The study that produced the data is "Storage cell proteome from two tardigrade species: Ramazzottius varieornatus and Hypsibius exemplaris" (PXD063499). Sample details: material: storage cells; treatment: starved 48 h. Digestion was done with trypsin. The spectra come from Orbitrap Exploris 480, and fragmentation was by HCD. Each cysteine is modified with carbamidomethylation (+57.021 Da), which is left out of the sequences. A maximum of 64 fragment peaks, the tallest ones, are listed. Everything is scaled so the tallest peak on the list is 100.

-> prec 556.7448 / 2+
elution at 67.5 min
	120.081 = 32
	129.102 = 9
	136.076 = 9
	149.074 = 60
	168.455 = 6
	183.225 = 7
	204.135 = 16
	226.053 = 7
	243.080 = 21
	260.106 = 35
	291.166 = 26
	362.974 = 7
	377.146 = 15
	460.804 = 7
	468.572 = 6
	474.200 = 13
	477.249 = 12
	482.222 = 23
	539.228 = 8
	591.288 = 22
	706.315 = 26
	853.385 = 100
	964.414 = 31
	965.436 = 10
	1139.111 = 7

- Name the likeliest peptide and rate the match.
  MQFDNWSGK
Assignment confidence: 99%

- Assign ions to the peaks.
  imm. F = 120.08; y1-H2O = 129.10; y2 = 204.14; b2-NH3 = 243.08; b2 = 260.11; y3 = 291.17; int FDN = 377.15; y4 = 477.25; y8-H2O²⁺ = 482.22; y5 = 591.29; y6 = 706.32; y7 = 853.39; y8-NH3 = 964.41

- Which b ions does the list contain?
  b2.

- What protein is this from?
  Lysosome-associated membrane glycoprotein 5 (RvY_07847, A0A1D1VBY7, Ramazzottius varieornatus), residues 549 to 557.